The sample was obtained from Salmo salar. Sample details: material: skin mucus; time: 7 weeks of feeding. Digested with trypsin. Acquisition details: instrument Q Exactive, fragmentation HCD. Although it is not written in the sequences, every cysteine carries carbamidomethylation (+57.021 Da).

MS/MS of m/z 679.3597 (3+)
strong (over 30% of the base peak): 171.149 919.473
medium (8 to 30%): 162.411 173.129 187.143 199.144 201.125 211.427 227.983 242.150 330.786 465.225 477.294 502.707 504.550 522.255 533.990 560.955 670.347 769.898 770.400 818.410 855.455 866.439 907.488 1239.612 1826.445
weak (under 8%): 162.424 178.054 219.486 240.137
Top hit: VVEGLSIVSNMEKKGSSSGK
Est. probability: 90%
Modified residues: none; Calculated monoisotopic mass: 2035.0620 Da; Mass error: -2.3 ppm; Protein: Peptidyl-prolyl cis-trans isomerase (PPIA, B9EPT4); Location: 132-151; Taxon: Salmo salar; Neutral mass: 2035.057 Da; Stretches of unproven order: E3-L5, S6-V8, S9-M11, E12-K14, G15-K20
Peak annotations: [(171.149, "a2"), (173.129, "int(LS-CO)"), (199.144, "b2"), (201.125, "int(LS)"), (522.255, "y6"), (769.898, "y15++"), (770.400, "y15++ iso1"), (907.488, "y9"), (919.473, "y18++"), (1239.612, "y12")]